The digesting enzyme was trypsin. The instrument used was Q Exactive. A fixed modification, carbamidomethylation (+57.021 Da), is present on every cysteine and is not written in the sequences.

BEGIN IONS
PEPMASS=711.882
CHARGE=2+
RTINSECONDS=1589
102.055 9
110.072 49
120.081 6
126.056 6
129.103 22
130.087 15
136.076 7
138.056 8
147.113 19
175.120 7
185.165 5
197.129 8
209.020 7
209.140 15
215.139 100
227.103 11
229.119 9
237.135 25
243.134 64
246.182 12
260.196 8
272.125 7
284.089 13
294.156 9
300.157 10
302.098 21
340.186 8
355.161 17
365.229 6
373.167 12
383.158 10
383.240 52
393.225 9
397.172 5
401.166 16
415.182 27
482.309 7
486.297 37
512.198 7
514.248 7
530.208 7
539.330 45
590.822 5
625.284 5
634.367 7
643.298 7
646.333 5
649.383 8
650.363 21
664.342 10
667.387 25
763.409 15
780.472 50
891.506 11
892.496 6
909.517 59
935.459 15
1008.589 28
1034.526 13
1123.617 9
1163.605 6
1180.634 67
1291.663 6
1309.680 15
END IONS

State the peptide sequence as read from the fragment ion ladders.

A precursor at m/z 711.882 with charge 2+ means a neutral mass of 1421.749 Da.

Beginning at water plus a proton (19.018), read the y ions from the C-terminus:
y1 147.113: +128.095 = K
y2 246.182: +99.069 = V
y3 383.240: +137.058 = H
y4 482.309: +99.069 = V
y5 539.330: +57.021 = G
y6 667.387: +128.057 = Q
y7 780.472: +113.085 = L/I
y8 909.517: +129.045 = E
y9 1008.589: +99.072 = V
y10 1123.617: +115.028 = D
y11 1180.634: +57.017 = G
y12 1309.680: +129.046 = E
Beyond the last y ion, up to the whole peptide (MH+): 113.08 = L/I

Beginning at a proton (1.007), read the b ions from the N-terminus:
b2 243.134: +242.127 = a gap consistent with E + L/I, or K + N
b3 300.157: +57.023 = G
b4 415.182: +115.025 = D
b5 514.248: +99.066 = V
b6 643.298: +129.050 = E

The matched peptide is IEGDVELQGVHVK, calculated mass 1421.751 Da. The ladders do not distinguish L from I.

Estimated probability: 99%
Peaks accounted for:
147.113 → y1
246.182 → y2
383.240 → y3
482.309 → y4
539.330 → y5
667.387 → y6
780.472 → y7
909.517 → y8
1008.589 → y9
1123.617 → y10
1180.634 → y11
590.822 → y11++
1309.680 → y12
243.134 → b2
300.157 → b3
415.182 → b4
514.248 → b5
643.298 → b6
129.103 → y1-H2O
130.087 → y1-NH3
365.229 → y3-H2O
650.363 → y6-NH3
891.506 → y8-H2O
892.496 → y8-NH3
1163.605 → y11-NH3
1291.663 → y12-H2O
646.333 → y12-H2O++
397.172 → b4-H2O
625.284 → b6-H2O
215.139 → a2
209.140 → internal-VH-CO
229.119 → internal-VE
237.135 → internal-VH
272.125 → internal-GDV
284.089 → internal-EGD-H2O
294.156 → internal-GVH
302.098 → internal-EGD
393.225 → internal-GVHV
401.166 → internal-EGDV
102.055 → imm. E
110.072 → imm. H